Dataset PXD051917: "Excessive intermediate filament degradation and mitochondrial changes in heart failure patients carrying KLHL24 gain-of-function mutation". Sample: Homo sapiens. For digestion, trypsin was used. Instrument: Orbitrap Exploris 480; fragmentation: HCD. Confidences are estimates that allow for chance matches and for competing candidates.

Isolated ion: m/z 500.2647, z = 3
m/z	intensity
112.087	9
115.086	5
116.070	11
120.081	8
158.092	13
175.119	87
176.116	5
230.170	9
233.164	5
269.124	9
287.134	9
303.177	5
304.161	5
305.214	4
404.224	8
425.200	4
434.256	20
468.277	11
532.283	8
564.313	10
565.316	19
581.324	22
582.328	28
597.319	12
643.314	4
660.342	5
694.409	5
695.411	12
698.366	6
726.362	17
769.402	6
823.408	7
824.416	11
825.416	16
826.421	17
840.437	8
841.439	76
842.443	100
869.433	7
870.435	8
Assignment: (+304.21)-YEELQQTAGR
Est. probability: 99%
PTMs: a TMTpro tag on the N-terminus | Calculated mass: 1497.7748 Da | Precursor error: -1.7 ppm | Backbone bonds with an ion: 8 of 9 | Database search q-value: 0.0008 | Taxon: Homo sapiens | Observed mass: 1497.772 Da
Assigned peaks: 175.119 (y1); 726.362 (b3); 158.092 (y1-NH3); 597.319 (b2); 468.277 (b1); 112.087 (imm R-NH3); 532.283 (y5); 404.224 (y4); 698.366 (a3); 303.177 (y3); 660.342 (y6); 643.314 (y6-NH3); 305.214 (whole tag)